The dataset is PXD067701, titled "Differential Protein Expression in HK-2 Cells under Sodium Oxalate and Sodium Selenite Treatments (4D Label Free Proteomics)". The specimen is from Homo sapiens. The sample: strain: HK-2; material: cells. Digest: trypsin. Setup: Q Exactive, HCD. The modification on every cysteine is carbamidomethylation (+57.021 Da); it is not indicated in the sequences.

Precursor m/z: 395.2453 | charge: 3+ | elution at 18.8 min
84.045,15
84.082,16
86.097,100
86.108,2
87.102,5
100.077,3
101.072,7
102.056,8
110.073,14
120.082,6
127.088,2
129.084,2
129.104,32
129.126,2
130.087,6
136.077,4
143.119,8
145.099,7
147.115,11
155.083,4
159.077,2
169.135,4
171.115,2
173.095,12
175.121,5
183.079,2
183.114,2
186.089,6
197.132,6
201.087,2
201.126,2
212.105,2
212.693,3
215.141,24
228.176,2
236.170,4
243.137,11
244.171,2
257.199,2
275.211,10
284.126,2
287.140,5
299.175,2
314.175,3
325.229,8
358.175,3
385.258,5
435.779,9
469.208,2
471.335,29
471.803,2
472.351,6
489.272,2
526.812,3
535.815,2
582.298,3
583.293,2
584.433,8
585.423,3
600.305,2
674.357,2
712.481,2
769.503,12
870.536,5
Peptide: LEATGQLPVKK - very high, 99%
PTMs: none; Precursor error: +14.2 ppm; Intensity explained: 80%; Bonds covered: 9 of 10; Protein's organism: Homo sapiens
Identified fragments:
147.115,y1
275.211,y2
471.335,y4
236.170,y4++
712.481,y6
769.503,y7
385.258,y7++
435.779,y8++
535.815,y10++
243.137,b2
314.175,b3
600.305,b6
129.104,y1-H2O
130.087,y1-NH3
257.199,y2-H2O
526.812,y10-H2O++
582.298,b6-H2O
215.141,a2
145.099,int(AT-CO)
155.083,int(AT-H2O)
159.077,int(TG)
169.135,int(PV-CO)
173.095,int(AT)
183.079,int(EA-H2O)
186.089,int(GQ)
197.132,int(PV)
201.087,int(EA)
287.140,int(TGQ)
299.175,int(GQL)
325.229,int(PVK)
358.175,int(ATGQ)
84.045,imm E-H2O
84.082,imm K-NH3
86.097,imm L/I
101.072,imm Q
102.056,imm E
87.102,imm L/I M+1